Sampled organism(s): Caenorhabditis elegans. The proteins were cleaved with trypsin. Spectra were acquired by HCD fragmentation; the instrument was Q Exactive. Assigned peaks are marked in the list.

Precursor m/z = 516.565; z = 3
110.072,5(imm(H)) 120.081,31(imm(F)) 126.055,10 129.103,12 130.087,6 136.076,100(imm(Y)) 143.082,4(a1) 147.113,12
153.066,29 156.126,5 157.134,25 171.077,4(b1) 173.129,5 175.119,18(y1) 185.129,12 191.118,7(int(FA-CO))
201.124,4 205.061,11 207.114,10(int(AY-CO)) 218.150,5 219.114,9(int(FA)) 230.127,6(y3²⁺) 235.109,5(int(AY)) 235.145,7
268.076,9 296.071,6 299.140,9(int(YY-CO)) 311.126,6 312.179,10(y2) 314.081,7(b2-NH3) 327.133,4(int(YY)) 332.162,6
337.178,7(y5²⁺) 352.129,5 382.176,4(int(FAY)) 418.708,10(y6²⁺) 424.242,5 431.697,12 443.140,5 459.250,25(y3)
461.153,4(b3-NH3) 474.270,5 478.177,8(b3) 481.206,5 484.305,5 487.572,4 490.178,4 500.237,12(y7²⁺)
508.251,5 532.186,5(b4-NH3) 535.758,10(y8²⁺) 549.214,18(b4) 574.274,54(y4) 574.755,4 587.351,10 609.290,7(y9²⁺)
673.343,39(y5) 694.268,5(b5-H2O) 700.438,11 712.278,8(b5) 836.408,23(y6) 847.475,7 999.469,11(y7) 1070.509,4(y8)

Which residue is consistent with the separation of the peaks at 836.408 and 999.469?
The two peaks differ by 163.061; this matches tyrosine (Y), residue mass 163.063.

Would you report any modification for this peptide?
Yes. Modification entry: acetylation on the N-terminus and carbamidomethylation on C2.

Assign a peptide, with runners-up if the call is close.
  (ac)-QC(cam)FAYYVDFHR: 90%

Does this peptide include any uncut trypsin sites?
No missed sites.